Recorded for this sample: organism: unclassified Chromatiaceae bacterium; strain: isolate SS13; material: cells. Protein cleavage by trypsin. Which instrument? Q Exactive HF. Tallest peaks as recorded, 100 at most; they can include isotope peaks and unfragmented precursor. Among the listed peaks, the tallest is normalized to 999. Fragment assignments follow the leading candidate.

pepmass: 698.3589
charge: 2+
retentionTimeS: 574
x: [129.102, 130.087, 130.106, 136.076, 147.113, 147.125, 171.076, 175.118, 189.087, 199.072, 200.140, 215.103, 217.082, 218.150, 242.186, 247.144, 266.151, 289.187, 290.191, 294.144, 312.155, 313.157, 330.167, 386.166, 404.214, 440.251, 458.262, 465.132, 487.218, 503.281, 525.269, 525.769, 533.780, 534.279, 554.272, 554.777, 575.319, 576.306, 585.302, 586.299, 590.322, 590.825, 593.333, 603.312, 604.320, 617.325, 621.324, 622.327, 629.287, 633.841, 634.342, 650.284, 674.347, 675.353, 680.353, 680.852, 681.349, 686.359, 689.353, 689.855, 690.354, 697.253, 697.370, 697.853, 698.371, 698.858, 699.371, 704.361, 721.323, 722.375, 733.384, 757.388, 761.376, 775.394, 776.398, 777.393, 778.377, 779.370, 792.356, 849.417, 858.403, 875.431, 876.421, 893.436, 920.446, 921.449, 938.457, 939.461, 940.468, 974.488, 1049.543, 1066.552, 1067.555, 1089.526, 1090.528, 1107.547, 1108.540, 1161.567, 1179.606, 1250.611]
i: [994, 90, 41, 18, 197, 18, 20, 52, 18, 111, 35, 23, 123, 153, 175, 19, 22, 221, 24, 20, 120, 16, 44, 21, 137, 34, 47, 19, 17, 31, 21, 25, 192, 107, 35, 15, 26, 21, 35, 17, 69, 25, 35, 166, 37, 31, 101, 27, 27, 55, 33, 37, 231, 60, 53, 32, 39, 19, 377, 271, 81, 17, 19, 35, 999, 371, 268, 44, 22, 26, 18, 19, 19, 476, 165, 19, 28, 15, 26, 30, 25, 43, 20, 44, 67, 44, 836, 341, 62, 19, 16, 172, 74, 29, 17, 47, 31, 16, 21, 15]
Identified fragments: y1 147.113; y2 218.150; y3 289.187; y4 404.214; y5 503.281; y6 617.325; y7 674.347; y8 775.394; y9 938.457; y10 1066.552; y10++ 533.780; y11++ 590.322; y12++ 633.841; b2 217.082; b3 330.167; b4 458.262; b5 621.324; b6 722.375; b8 893.436; b10++ 554.272; y1-H2O 129.102; y1-NH3 130.087; y2-H2O 200.140; y8-H2O 757.388; y9-H2O 920.446; y10-NH3++ 525.269; b2-H2O 199.072; b3-H2O 312.155; b4-H2O 440.251; b5-H2O 603.312; b6-H2O 704.361; b7-H2O 761.376; b8-H2O 875.431; b9-H2O 974.488; b10-H2O 1089.526; a2 189.087; a5 593.333; precursor-H2O++ 689.353; internal-VD 215.103; internal-LK 242.186; internal-GNVD 386.166; Y immonium 136.076; y1-H2O 13C 130.106; y3 13C 290.191; b3-H2O 13C 313.157; y10-NH3++ 13C 525.769; y10++ 13C 534.279; b10++ 13C 554.777; y11++ 13C 590.825; b5-H2O 13C 604.320; b5 13C 622.327; y12++ 13C 634.342; y7 13C 675.353; precursor-H2O++ 13C 689.855; precursor-H2O++ 13C2 690.354; y8 13C 776.398; y9-H2O 13C 921.449; y9 13C 939.461; y9 13C2 940.468; y10 13C 1067.555; b10-H2O 13C 1090.528
Top candidate: ESLKYTGNVDAAK
Chance of being right: 99%
Modified residues: none
Elemental formula: C60H98N16O22
Explained intensity: 74%
Bond coverage: 12 of 12
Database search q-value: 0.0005
Stretches of unproven order: none